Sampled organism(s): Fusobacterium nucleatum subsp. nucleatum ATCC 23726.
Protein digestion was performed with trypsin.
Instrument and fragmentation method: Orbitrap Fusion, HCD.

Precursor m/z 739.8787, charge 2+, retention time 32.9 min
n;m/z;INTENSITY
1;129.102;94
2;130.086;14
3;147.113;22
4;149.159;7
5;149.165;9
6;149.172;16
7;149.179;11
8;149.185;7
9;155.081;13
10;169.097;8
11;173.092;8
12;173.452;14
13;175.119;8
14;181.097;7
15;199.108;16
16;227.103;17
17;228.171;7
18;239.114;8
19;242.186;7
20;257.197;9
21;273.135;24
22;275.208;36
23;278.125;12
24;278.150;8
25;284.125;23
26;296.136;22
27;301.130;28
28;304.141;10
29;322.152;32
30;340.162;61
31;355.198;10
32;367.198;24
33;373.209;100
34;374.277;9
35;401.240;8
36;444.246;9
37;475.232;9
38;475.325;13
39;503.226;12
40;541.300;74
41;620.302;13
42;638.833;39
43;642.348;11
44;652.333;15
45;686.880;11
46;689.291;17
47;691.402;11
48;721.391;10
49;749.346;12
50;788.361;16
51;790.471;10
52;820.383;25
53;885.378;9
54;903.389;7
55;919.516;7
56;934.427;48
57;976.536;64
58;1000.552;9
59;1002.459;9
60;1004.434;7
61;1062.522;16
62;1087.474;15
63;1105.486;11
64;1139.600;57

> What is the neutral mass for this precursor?
Applying (m/z − 1.00728) × 2 yields 1477.743 Da.

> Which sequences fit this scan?
TTHYGEVSETVKK, high

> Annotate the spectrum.
| m/z | ion |
|---|---|
| 129.102 | y1-H2O+ |
| 130.086 | y1-NH3+ |
| 147.113 | y1+ |
| 257.197 | y2-H2O+ |
| 275.208 | y2+ |
| 322.152 | b3-H2O+ |
| 340.162 | b3+ |
| 374.277 | y3+ |
| 475.232 | a4+ |
| 475.325 | y4+ |
| 503.226 | b4+ |
| 638.833 | y11++ |
| 689.291 | b6+ |
| 691.402 | y6+ |
| 788.361 | b7+ |
| 790.471 | y7+ |
| 919.516 | y8+ |
| 976.536 | y9+ |
| 1004.434 | b9+ |
| 1087.474 | b10-H2O+ |
| 1105.486 | b10+ |
| 1139.600 | y10+ |

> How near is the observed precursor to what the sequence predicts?
With a calculated m/z of 739.8779, the error comes to +1.1 ppm.

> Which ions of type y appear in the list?
y1, y2, y3, y4, y6, y7, y8, y9, y10 and y11.

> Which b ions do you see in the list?
b3, b4, b6, b7, b9 and b10.

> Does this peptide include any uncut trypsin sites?
Cleavage was missed after K12, for a total of 1.